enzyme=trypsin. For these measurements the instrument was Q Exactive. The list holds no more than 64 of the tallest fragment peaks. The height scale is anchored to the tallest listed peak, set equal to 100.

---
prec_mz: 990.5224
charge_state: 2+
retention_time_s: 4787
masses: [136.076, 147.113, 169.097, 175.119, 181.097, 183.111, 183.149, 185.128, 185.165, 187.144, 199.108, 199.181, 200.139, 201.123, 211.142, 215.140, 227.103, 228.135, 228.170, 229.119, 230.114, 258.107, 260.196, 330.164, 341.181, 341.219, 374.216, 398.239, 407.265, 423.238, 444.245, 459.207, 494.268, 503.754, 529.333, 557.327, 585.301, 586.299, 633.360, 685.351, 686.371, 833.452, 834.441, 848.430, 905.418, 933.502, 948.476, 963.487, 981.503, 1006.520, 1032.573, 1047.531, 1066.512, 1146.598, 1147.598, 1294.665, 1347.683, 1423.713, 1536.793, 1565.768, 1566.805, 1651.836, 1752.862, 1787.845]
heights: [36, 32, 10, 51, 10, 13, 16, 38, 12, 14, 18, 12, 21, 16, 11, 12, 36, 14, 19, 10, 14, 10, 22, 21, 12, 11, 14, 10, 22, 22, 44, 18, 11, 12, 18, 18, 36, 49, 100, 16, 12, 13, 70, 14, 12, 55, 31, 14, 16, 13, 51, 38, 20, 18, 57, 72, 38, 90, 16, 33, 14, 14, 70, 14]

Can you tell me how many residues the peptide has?
Length: 17 residues.

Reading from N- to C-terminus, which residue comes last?
K = lysine.

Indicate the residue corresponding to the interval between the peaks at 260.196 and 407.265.
Gap: 147.069 | Match: phenylalanine (F) | Residue mass: 147.068

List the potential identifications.
KVTDIEFDVVSNPEFLK
Reliability: secure

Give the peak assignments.
147.113	y1
183.111	int VT-H2O
199.108	int PE-CO
201.123	int VT
211.142	b2-NH3
227.103	int PE
228.170	b2
229.119	int DI
260.196	y2
330.164	int TDI
407.265	y3
444.245	b4
459.207	int TDIE
529.333	a5
557.327	b5
633.360	y5
686.371	b6
834.441	y7
933.502	y8
948.476	b8
981.503	parent-H2O^2
1032.573	y9
1047.531	b9
1146.598	b10
1147.598	y10
1294.665	y11
1347.683	b12
1423.713	y12
1536.793	y13
1651.836	y14
1752.862	y15

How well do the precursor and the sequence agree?
Since the calculated m/z is 990.5199, the error works out to +2.6 ppm.

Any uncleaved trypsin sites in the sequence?
1, on the C-terminal side of K1.

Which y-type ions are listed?
y1, y2, y3, y5, y7, y8, y9, y10, y11, y12, y13, y14 and y15.

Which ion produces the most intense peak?
The ion observed at m/z 633.360 is y5. It represents the last 5 residues (PEFLK), charge 1+.